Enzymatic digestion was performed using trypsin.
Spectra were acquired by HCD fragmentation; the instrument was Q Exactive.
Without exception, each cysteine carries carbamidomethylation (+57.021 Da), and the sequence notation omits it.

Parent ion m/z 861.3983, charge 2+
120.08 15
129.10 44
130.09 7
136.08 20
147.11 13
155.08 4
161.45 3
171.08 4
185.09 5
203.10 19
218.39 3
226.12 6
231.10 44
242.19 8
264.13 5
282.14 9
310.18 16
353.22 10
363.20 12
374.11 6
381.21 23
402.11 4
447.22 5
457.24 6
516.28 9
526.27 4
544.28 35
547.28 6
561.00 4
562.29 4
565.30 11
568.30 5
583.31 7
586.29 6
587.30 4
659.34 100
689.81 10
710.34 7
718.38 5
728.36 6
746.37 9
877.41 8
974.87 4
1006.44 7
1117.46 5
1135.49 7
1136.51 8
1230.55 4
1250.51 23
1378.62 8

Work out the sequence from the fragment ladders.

The uncharged mass of the precursor at m/z 861.3983 (2+) is 1720.782 Da.

y ladder, read from the C-terminal end, beginning with water plus a proton (19.018):
y1 147.11: +128.09 = K
y2 310.18: +163.07 = Y
y3 457.24: +147.06 = F
y4 586.29: +129.05 = E
y6 877.41: +291.12 = maybe Q + Y; order not shown
y7 1006.44: +129.03 = E
y8 1135.49: +129.05 = E
y9 1250.51: +115.02 = D
y10 1378.62: +128.11 = K
What is left from the last y ion to MH+: 343.17 = a stretch of undetermined residues

b series, read from the N-terminus, beginning at a proton (1.007):
b2 231.10: +230.09 = maybe E + T, or M + V; order not shown
b? 587.30: +356.20 = a stretch of undetermined residues
b? 1136.51: +549.21 = a stretch of undetermined residues

b 231.10 plus y 1378.62 differs from the neutral mass plus two protons by 113.08 = L/I

Result: [230.09]LKDEE[291.12]EFYK, incomplete where a mass is shown. Leu and Ile weigh the same, so both are written L.

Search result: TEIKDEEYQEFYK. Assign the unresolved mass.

The gap of 230.09 is TE, calculated 230.090.
The gap of 291.12 is YQ, calculated 291.122.
Total: 1720.783 Da calculated, 1720.782 Da from the precursor.

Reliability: almost certain
Peak assignments: 147.11 -> y1 | 310.18 -> y2 | 457.24 -> y3 | 586.29 -> y4 | 877.41 -> y6 | 1006.44 -> y7 | 1135.49 -> y8 | 1250.51 -> y9 | 1378.62 -> y10 | 689.81 -> y10²⁺ | 231.10 -> b2 | 587.30 -> b5 | 1136.51 -> b9 | 129.10 -> y1-H2O | 130.09 -> y1-NH3 | 203.10 -> a2 | 120.08 -> F immonium | 136.08 -> Y immonium